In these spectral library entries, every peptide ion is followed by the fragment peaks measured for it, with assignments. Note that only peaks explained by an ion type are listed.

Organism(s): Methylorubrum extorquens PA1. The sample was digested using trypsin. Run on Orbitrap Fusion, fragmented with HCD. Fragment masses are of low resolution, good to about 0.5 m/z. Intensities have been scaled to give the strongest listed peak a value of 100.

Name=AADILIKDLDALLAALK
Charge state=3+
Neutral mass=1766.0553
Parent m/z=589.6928
ProductMz	rel. int.	ion
115.14	53	a2
129.15	57	y1-H2O
143.10	57	b2
147.12	15	y1
242.24	9	y2-H2O
258.03	81	b3
260.12	17	y2
331.22	20	y3
371.16	32	b4
402.27	45	y4
484.28	24	b5
515.36	64	y5
516.22	13	y5 iso1
585.95	98	y11^2
597.52	7	b6
628.51	31	y6
629.43	7	y6 iso1
642.53	53	y12^2
698.87	64	y13^2
699.56	52	y7
700.56	11	y7 iso1
755.62	39	y14^2
813.21	100	y15^2
814.57	41	y8
815.65	8	y8 iso1
840.56	22	b8
848.69	21	y16^2
927.64	16	y9
1024.64	7	y10-H2O
1042.66	63	y10
1043.66	18	y10 iso1
1068.63	9	b10
1139.69	9	b11
1170.74	37	y11
1171.77	10	y11 iso1
1283.89	10	y12
Confidence: very strong, 99%

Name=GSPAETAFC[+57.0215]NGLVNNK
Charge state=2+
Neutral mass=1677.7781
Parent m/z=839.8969
ProductMz	rel. int.	ion
120.12	27	F immonium
147.18	13	y1
224.04	23	b3-H2O
261.13	26	y2
313.09	17	b4
358.16	20	y3-NH3
375.19	96	y3
424.26	30	b5-H2O
442.19	29	b5
474.22	65	y4
475.15	16	y4 iso1
525.28	15	b6-H2O
543.33	17	b6
596.39	29	b7-H2O
644.45	31	y6
761.37	18	b8
767.97	91	y14^2
830.64	43	p-H2O^2
918.46	59	y8
919.60	14	y8 iso1
1065.56	100	y9
1066.54	33	y9 iso1
1136.54	67	y10
1137.63	27	y10 iso1
1237.52	53	y11
1366.65	25	y12
1437.78	16	y13
Confidence: very strong, 99%

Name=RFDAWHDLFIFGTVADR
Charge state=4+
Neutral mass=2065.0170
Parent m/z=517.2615
ProductMz	rel. int.	ion
120.17	48	F immonium
158.08	3	y1-NH3
175.14	17	y1
290.15	5	y2
344.16	4	y3-NH3
361.20	36	y3
362.11	5	y3 iso1
419.23	4	b3
460.20	17	y4
464.91	94	b7^2
490.27	4	b4
521.46	100	b8^2
595.06	86	b9^2
600.36	14	y6-H2O
618.30	19	y6
619.41	7	y6 iso1
637.41	11	y16^3
651.56	17	b10^2
676.29	4	b5
747.49	9	y7-H2O
748.47	5	y7-H2O iso1
813.50	3	b6
1041.57	2	b8
Confidence: very strong, 99%

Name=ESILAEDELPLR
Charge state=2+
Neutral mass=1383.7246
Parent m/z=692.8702
ProductMz	rel. int.	ion
157.12	4	y1-H2O
175.13	10	y1
189.16	4	a2
199.09	24	b2-H2O
217.07	12	b2
312.11	54	b3-H2O
330.08	40	b3
385.19	62	y3
386.20	8	y3 iso1
425.19	24	b4-H2O
443.22	6	b4
496.21	13	b5-H2O
498.35	19	y4
499.35	5	y4 iso1
609.37	4	y5-H2O
627.44	27	y5
742.50	37	y6
743.53	8	y6 iso1
853.51	6	y7-H2O
871.53	49	y7
872.50	22	y7 iso1
942.57	100	y8
943.56	26	y8 iso1
1055.63	52	y9
1056.58	12	y9 iso1
Confidence: very strong, 99%

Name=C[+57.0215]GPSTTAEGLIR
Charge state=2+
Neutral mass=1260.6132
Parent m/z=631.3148
ProductMz	rel. int.	ion
133.04	9	a1
157.03	9	y1-H2O
175.01	17	y1
190.13	10	a2
218.04	35	b2
288.09	10	y2
298.09	6	b3-NH3
315.04	32	b3
384.13	6	b4-H2O
402.15	11	b4
421.90	13	y8-H2O^2
458.31	40	y4
503.15	7	b5
522.93	100	y10^2
551.22	9	y11^2
587.34	41	y5
588.40	9	y5 iso1
622.15	17	p-H2O^2
658.46	43	y6
659.40	14	y6 iso1
759.48	65	y7
760.47	22	y7 iso1
860.56	46	y8
861.62	10	y8 iso1
947.53	34	y9
948.55	7	y9 iso1
1044.63	41	y10
1045.57	14	y10 iso1
1101.65	9	y11
Confidence: very strong, 99%